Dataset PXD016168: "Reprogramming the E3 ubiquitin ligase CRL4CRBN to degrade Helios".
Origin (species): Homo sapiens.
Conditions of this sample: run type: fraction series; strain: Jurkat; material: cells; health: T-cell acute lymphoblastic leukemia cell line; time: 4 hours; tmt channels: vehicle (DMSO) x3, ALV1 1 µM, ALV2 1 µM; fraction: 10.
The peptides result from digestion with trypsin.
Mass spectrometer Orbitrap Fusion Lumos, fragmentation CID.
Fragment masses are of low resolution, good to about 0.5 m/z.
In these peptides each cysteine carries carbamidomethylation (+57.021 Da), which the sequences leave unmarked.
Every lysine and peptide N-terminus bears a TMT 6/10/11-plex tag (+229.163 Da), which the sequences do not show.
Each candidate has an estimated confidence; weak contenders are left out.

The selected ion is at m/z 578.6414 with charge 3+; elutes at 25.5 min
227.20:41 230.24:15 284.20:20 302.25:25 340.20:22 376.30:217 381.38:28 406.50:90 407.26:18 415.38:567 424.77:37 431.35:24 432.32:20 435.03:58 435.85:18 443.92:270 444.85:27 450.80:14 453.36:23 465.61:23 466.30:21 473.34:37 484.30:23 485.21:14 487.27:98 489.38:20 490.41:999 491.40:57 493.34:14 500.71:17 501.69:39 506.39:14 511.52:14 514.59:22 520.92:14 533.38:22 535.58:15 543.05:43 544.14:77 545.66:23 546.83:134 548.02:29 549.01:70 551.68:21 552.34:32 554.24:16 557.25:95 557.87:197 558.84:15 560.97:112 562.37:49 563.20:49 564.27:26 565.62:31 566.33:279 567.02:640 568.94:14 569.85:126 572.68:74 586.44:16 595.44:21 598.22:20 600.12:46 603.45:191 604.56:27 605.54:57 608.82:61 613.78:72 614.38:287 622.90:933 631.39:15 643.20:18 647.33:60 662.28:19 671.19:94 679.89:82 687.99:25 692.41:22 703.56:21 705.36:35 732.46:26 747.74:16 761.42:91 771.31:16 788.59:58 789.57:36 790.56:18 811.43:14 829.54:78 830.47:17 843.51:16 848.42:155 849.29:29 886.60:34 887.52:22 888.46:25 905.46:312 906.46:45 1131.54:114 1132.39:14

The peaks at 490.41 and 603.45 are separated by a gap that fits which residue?
Observed 113.04, residue mass 113.08, matched to leucine or isoleucine (L/I).

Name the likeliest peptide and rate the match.
1. SDTNNSGPEINK [99%]

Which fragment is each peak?
y1 (376.30), y2 (490.41), y3 (603.45), y4 (732.46), y5 (829.54), y5^2 (415.38), y6 (886.60), y6^2 (443.92), y7^2 (487.27), b3 (533.38), b4 (647.33), b5 (761.42), b6 (848.42), b6^2 (424.77), b7 (905.46), b9 (1131.54), b9^2 (566.33), b10^2 (622.90), b11^2 (679.89), y2-NH3 (473.34), b7-NH3 (888.46), b9-H2O^2 (557.25), y2 M+1 (491.40), y3 M+1 (604.56), b6 M+1 (849.29), b7 M+1 (906.46), b9 M+1 (1132.39)

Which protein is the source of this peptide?
Probable helicase with zinc finger domain (HELZ, P42694), residues 1282 to 1293.

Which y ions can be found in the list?
y1, y2, y3, y4, y5, y6 and y7.

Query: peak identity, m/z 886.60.
That peak, m/z 886.60, is y6: the last 6 residues (GPEINK), charge 1+.